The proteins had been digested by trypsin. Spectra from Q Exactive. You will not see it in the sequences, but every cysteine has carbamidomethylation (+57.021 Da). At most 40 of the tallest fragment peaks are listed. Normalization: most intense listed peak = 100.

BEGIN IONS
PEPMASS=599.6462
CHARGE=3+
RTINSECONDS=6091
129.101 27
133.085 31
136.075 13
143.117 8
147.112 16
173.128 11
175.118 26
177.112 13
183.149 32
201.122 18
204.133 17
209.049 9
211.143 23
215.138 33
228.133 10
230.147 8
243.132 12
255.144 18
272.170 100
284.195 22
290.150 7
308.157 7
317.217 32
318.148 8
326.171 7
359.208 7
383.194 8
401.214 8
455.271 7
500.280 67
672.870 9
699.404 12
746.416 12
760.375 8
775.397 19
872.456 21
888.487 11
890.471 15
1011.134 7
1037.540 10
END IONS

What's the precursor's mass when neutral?
1795.917 Da, where the mass equals 3 times (m/z − 1.00728).

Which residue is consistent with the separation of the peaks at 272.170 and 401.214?
The residue mass of glutamate (E) is 129.043, which matches the gap of 129.044.

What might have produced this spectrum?
ELTVM[Oxidation]GLFGSFVVEPR 99%

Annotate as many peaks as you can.
  173.128 int. TV-CO
  175.118 y(1)
  201.122 int. TV
  215.138 a(2)
  243.132 b(2)
  255.144 y(2)-NH3
  272.170 y(2)
  318.148 int. M[Oxidation]GL
  326.171 b(3)-H2O
  401.214 y(3)
  500.280 y(4)
  746.416 y(6)
  872.456 y(8)-H2O
  890.471 y(8)
  1037.540 y(9)

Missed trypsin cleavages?
Missed cleavages: none.

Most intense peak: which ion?
The signal at m/z 272.170 is annotated y(2): the last 2 residues (PR), charge 1+.

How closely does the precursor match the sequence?
Theoretical m/z = 599.6466, thus error = -0.6 ppm.

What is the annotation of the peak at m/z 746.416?
The peak at m/z 746.416 is y(6): the last 6 residues (FVVEPR), charge 1+.